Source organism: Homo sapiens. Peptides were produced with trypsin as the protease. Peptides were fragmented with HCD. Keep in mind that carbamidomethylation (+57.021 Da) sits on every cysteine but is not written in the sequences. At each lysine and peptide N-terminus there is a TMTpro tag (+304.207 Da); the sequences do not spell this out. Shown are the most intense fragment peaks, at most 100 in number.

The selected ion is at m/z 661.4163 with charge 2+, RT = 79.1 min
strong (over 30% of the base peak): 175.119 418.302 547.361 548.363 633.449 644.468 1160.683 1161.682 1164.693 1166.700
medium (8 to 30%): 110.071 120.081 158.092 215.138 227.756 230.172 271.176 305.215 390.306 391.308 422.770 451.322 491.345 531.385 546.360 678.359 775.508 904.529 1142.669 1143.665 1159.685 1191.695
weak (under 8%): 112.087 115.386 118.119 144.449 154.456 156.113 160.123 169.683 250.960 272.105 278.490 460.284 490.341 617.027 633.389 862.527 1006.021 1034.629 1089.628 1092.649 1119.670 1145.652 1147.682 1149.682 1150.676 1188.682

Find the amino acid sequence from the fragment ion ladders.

The neutral mass of the precursor (m/z 661.4163, 2+) is 1320.818 Da.

Here is the y series, read from the C-terminus and starting from water plus a proton (19.018):
y1 175.119: +156.101 = R
y? 460.284: +285.165 = maybe V + W; order not shown
y? 678.359: +218.075 = maybe A + M(+15.99), or M + S; order not shown
y? 904.529: +226.170 = perhaps L/I + L/I
MH+ - last y ion: 417.30 = L/I with the terminal +304.21

b ions, from the N-terminus, starting at a proton (1.007):
b1 418.302: +417.295 = L/I with the terminal +304.21
b2 531.385: +113.083 = L/I
b3 644.468: +113.083 = L/I
b4 775.508: +131.040 = M
b5 862.527: +87.019 = S
b7 1034.629: +172.102 = maybe A + T; order not shown
From the last b ion to the whole peptide (MH+, less water): 269.19 = maybe L/I + R; order not shown

The complement of y 175.119 lies 113.08 from b 1034.629: L/I

The steps fix LLLMS[172.102]LR, where a mass stands for residues that they leave open. Any L could be I.

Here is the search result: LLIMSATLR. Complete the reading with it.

The gap of 172.102 is AT, calculated 172.085.
The peptide's calculated mass is 1320.812 Da.

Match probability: 0.99
Fragment annotation:
Imm-R-NH3: 112.087
y1-NH3: 158.092
y1: 175.119
y2-NH3: 271.176
whole tag: 305.215
a1: 390.306
b1: 418.302
y4: 460.284
b2: 531.385
b3: 644.468
y6: 678.359
b4: 775.508
b5: 862.527
y8: 904.529
b7: 1034.629